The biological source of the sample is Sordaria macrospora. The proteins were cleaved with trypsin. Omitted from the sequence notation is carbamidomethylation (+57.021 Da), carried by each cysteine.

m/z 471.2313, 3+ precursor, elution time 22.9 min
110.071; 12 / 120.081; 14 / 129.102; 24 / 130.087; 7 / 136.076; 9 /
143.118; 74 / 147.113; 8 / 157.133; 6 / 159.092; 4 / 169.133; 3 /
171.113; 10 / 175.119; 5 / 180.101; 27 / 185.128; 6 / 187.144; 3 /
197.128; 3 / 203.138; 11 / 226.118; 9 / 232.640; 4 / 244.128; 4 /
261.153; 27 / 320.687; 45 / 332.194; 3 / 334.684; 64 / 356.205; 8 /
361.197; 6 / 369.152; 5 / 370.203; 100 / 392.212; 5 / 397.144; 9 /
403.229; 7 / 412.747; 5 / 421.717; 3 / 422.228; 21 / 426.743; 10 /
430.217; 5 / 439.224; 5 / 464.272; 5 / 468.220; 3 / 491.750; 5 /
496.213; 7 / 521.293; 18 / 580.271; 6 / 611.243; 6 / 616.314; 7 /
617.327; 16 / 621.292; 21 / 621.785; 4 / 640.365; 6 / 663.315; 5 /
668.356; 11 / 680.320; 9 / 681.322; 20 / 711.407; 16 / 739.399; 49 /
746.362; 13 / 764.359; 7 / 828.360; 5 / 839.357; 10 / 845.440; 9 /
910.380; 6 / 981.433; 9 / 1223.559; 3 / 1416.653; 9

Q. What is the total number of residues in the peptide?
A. 14 residues in total.

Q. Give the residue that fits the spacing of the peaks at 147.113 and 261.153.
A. The gap is 114.040, which matches asparagine (N), residue mass 114.043.

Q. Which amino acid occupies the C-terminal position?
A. Lysine, i.e. K.

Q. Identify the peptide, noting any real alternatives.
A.
  GIGSDHVDLDAANK 0.99

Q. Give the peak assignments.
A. a2 (143.12), y2 (261.15), y1-H2O (129.10), y12++ (621.29), y7 (746.36), immonium H (110.07), b2 (171.11), internal-GSDH (397.14), y8 (845.44), y1 (147.11), y4 (403.23), y1-NH3 (130.09), y9++ (491.75), y2-NH3 (244.13), y12-H2O (1223.56), y3 (332.19)

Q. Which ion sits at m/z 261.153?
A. Peak at m/z 261.153, assigned y2: the last 2 residues (NK), charge 1+.

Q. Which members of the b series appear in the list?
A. b2.

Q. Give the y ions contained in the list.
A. y1, y2, y3, y4, y7, y8, y9 and y12.